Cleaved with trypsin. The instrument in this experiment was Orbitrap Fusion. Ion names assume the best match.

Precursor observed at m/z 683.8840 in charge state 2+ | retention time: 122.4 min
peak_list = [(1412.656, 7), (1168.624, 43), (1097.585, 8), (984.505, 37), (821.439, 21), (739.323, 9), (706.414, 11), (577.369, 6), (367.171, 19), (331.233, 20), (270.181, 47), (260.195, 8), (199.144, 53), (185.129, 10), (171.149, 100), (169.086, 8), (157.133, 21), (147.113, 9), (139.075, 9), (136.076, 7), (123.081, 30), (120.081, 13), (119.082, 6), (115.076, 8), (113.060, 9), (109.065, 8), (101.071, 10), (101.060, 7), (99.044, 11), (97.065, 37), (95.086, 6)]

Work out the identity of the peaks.
y1	147.11
y2	260.20
y3	331.23
y5	577.37
y6	706.41
y7	821.44
y8	984.51
y9	1097.59
y10	1168.62
b2	199.14
b3	270.18
a2	171.15
int AL-CO	157.13
int AL	185.13
imm. F	120.08
imm. Y	136.08

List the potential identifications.
VVALYDEFVALK
Match probability: 0.99
Close rivals: none in contention

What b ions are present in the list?
b2 and b3.

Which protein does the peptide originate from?
serine--tRNA ligase (CHLRE_02g082877v5, A0A2K3E0P9), residues 18 to 29.

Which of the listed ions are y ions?
y1, y2, y3, y5, y6, y7, y8, y9 and y10.